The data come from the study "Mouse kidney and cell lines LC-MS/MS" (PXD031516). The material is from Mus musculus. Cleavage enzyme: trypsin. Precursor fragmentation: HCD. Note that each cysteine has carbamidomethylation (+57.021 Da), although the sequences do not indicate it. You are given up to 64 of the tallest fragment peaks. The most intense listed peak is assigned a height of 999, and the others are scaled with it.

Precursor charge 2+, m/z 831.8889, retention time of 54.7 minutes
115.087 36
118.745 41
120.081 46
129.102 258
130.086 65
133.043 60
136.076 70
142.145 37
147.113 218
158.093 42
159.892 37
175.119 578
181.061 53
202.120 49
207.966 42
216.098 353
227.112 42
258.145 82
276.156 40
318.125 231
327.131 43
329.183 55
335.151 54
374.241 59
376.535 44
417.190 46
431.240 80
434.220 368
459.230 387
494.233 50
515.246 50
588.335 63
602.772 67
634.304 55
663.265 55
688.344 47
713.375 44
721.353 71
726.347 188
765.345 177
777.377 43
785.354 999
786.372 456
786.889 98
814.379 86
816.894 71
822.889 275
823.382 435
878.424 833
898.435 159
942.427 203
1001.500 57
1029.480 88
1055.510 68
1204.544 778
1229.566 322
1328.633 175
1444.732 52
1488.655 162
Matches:
1. SQSRPNDIMAEVCR	high, 99%
Mods: only the fixed ones; Chemical formula: C65H111N23O24S2; Matched intensity: 70%; Bond coverage: 8 of 13; From protein: 5'-AMP-activated protein kinase catalytic subunit alpha-1 (Prkaa1, Q5EG47); Protein positions: 413-426; Species: Mus musculus; Order not fixed by the main ion series: S1-Q2, S3-R4, P5-D7, A10-E11
Marked peaks:
115.087 36 ?
118.745 41 ?
120.081 46 ?
129.102 258 ?
130.086 65 ?
133.043 60 immonium C(cam)
136.076 70 ?
142.145 37 ?
147.113 218 ?
158.093 42 y1-NH3
159.892 37 ?
175.119 578 y1
181.061 53 ?
202.120 49 ?
207.966 42 ?
216.098 353 b2
227.112 42 ?
258.145 82 ?
276.156 40 ?
318.125 231 y2-NH3
327.131 43 internal-PND
329.183 55 ?
335.151 54 y2
374.241 59 ?
376.535 44 ?
417.190 46 y3-NH3
431.240 80 a4
434.220 368 y3
459.230 387 b4
494.233 50 ?
515.246 50 b9++
588.335 63 ?
602.772 67 y10++
634.304 55 y5
663.265 55 ?
688.344 47 ?
713.375 44 ?
721.353 71 ?
726.347 188 ?
765.345 177 y6
777.377 43 ?
785.354 999 b7
786.372 456 ?
786.889 98 ?
814.379 86 ?
816.894 71 ?
822.889 275 prec-H2O++
823.382 435 prec-NH3++
878.424 833 y7
898.435 159 b8
942.427 203 ?
1001.500 57 ?
1029.480 88 b9
1055.510 68 ?
1204.544 778 y10
1229.566 322 b11
1328.633 175 b12
1444.732 52 ?
1488.655 162 b13